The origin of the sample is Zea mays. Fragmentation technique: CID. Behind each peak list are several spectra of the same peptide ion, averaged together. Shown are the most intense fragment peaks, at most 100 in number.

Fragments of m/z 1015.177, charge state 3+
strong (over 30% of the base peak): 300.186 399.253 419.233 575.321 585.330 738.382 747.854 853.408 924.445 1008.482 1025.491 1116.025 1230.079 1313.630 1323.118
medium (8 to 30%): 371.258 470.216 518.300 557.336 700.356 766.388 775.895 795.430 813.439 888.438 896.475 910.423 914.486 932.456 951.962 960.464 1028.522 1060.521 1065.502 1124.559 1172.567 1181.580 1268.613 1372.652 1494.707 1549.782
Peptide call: SVLVWDLTNPVHSTPESGVTADYGVPFR
Probability: 99%
Mods: none | Elemental formula: C138H207N35O43 | Explained intensity: 94% | Bonds covered: 19 of 27
Fragment annotation: 300.186 = b3, 371.258 = a4, 399.253 = b4, 419.233 = y3, 470.216 = internal PESGV, 518.300 = y4, 557.336 = a5, 575.321 = y5, 585.330 = b5, 700.356 = b6, 738.382 = y6, 747.854 = y14^2+, 766.388 = b14-H2O^2+, 795.430 = b7-H2O, 813.439 = b7, 853.408 = y7, 888.438 = b16^2+, 896.475 = b8-H2O, 910.423 = y17^2+, 914.486 = b8, 924.445 = y8, 960.464 = b18^2+, 1008.482 = y19^2+, 1025.491 = y9, 1028.522 = b9, 1060.521 = b20^2+, 1065.502 = y20^2+, 1116.025 = y21^2+, 1124.559 = y10, 1172.567 = y22^2+, 1181.580 = y11, 1230.079 = y23^2+, 1268.613 = y12, 1323.118 = y24^2+, 1372.652 = y25^2+, 1494.707 = y14, 1549.782 = b14